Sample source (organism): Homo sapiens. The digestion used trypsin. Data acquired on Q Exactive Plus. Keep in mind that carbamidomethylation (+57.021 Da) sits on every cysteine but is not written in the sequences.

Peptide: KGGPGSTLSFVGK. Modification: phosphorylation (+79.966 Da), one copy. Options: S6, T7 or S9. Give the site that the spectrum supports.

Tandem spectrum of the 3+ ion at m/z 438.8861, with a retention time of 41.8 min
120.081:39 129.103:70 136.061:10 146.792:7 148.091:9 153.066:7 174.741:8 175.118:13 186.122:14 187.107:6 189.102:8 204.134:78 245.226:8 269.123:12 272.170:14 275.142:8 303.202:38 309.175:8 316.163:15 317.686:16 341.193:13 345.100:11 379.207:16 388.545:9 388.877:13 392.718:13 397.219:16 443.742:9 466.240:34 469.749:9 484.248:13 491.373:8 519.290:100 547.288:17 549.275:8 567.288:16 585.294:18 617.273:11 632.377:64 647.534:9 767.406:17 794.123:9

Modified at S9: KGGPGSTLS[+79.9663]FVGK. Take b7 at 585.294 and y5 at 617.273: this evidence fits S9 and not T7. Agreement with b6 at 484.248, b7 at 585.294 and y5 at 617.273 is found for S9 but not for S6.

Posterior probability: 0.99
Annotated peaks: y5-H3PO4 (519.29), y2 (204.13), y1-H2O (129.10), y6-H3PO4 (632.38), immonium F (120.08), y3 (303.20), b6-H2O (466.24), b7 (585.29), b9-H3PO4 (767.41), b7-H2O (567.29), b5 (397.22), b5-H2O (379.21), b2 (186.12), b6 (484.25), int. GGPG (269.12), y5 (617.27), y2-NH3 (187.11)